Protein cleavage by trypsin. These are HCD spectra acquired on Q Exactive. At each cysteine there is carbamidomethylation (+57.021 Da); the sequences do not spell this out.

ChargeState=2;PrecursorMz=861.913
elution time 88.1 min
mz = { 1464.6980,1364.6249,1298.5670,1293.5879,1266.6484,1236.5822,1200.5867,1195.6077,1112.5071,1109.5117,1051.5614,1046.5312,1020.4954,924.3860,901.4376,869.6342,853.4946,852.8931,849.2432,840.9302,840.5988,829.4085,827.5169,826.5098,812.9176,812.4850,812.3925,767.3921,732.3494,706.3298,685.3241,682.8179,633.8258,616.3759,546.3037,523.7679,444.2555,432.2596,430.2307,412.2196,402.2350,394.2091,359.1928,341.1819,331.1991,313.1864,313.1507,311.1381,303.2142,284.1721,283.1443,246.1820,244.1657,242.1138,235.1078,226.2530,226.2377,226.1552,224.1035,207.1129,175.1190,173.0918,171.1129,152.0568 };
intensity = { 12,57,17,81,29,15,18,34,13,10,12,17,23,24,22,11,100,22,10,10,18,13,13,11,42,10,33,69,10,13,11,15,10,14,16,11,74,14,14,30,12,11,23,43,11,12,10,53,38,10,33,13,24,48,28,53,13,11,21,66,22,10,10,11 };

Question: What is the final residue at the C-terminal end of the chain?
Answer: Lysine, symbol K.

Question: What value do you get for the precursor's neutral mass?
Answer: Neutral mass = 2 × (m/z − 1.00728) = 1721.811 Da.

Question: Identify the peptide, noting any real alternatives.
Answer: ATSVAGSES[Phospho]PPLNWVK
Assignment confidence: confident

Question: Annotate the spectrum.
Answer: 171.1129 internal VA | 173.0918 b2 | 242.1138 b3-18 | 246.1820 y2 | 331.1991 a4 | 341.1819 b4-18 | 359.1928 b4 | 402.2350 a5 | 412.2196 b5-18 | 430.2307 b5 | 432.2596 y3 | 546.3037 y4 | 633.8258 y12-98^2+ | 682.8179 y12^2+ | 685.3241 b8-18 | 732.3494 y13^2+ | 812.9176 p-98^2+ | 853.4946 y7 | 1020.4954 y8 | 1051.5614 y9-98 | 1195.6077 y11-98 | 1266.6484 y12-98 | 1293.5879 y11 | 1364.6249 y12

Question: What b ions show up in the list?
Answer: b2, b4 and b5.

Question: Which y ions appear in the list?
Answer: y2, y3, y4, y7, y8, y11, y12 and y13.

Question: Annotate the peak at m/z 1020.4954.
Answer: m/z 1020.4954 is due to y8, that is, the last 8 residues (SPPLNWVK), charge 1+.

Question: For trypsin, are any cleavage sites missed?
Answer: Zero.